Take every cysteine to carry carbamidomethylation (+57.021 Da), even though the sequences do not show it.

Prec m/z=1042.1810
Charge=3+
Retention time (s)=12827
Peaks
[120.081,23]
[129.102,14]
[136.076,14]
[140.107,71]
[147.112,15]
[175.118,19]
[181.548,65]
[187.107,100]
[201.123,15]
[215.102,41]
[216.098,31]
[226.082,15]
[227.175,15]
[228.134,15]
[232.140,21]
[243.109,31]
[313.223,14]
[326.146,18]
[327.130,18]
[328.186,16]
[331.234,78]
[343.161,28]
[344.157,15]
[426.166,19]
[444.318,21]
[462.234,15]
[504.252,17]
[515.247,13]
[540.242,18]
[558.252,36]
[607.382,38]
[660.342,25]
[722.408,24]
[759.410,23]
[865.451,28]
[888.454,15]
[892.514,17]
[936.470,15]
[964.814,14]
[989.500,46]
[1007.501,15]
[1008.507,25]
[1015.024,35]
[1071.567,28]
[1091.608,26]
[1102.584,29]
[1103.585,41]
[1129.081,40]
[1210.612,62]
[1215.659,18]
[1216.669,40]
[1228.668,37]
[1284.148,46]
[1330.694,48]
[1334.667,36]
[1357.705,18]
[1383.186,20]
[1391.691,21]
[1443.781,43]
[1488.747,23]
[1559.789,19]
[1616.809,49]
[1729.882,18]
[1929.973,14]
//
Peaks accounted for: 147.112 [y1], 331.234 [y2], 444.318 [y3], 607.382 [y4], 722.408 [y5], 892.514 [y7], 1091.608 [y9], 1228.668 [y10], 1357.705 [y11], 1488.747 [y12], 1559.789 [y13], 1616.809 [y14], 1729.882 [y15], 865.451 [y15^2], 1929.973 [y17], 1015.024 [y18^2], 1071.567 [y19^2], 1129.081 [y20^2], 1210.612 [y21^2], 1284.148 [y22^2], 1334.667 [y23^2], 1391.691 [y24^2], 215.102 [b2], 343.161 [b3], 558.252 [b5], 129.102 [y1-H2O], 313.223 [y2-H2O], 1383.186 [y24-NH3^2], 540.242 [b5-H2O], 187.107 [a2], 216.098 [int. NT], 228.134 [int. VQ], 243.109 [int. QN], 326.146 [int. QNT-H2O], 328.186 [int. DIV], 344.157 [int. QNT], 426.166 [int. FYD], 120.081 [imm. F], 136.076 [imm. Y]
Interpretation: DVQNTFYDIVAELGAMEHAQAVDYIK(prop)K [90%]
PTMs: propionylation on K26 | Formula: C140H214N34O45S | Precursor mass error: -0.4 ppm | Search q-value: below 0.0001 | From protein: NADPH--cytochrome P450 reductase (POR, P16435) | Order taken from the database: D1-V2, A11-E12, A19-Q20, A21-V22

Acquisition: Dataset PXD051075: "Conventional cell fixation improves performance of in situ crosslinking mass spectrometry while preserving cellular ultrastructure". Species in the dataset: Escherichia coli and Homo sapiens. Sample details: strain: A549; material: cells; treatment: 4% formaldehyde fixation; dose: 1 mM labeling reagent; time: 30 min labeling; medium: Ham's F-12K with 10% FBS. The digesting enzyme was trypsin. Instrument = Orbitrap Eclipse; fragmentation = HCD.